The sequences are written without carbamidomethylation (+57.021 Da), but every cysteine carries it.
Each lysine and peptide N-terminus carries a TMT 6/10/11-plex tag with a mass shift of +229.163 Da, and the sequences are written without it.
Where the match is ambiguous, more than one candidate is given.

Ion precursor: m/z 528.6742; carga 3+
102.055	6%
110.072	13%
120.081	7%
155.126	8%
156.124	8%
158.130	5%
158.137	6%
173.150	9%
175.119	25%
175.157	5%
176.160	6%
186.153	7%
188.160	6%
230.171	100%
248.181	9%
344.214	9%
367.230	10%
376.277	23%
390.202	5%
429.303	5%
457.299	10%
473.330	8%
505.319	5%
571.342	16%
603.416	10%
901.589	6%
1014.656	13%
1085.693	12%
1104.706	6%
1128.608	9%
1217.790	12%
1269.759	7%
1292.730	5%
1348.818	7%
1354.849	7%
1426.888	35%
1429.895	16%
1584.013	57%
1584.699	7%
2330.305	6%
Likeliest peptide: HLELKEK
Confidence in the match: 80%
Could also be: HIKELEK 10%
The evidence is split between these peptides.
Measured neutral mass: 1583.001 Da
Identified fragments, taking the likeliest candidate:
y1 +K: 376.28
y2 +E: 505.32
y5 +ELK: 1104.71
y6 +L: 1217.79
b1 +H: 367.23
parent: 1584.01
immonium E: 102.06
immonium H: 110.07
intact tag: 230.17

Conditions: The analysed material came from Homo sapiens. The sample: strain: iPSC line with NKX2-1 GFP and SFTPC tdTomato reporters; material: iPSC-derived alveolar epithelial type 2 cells; genotype: doxycycline-inducible KRAS G12D in AAVS1; extract: whole proteome; tmt mix: doxycycline vs vehicle. Proteolysis was carried out with trypsin. Instrument | Q Exactive HF-X. Charge deconvolution was applied to those fragments whose charge was readable.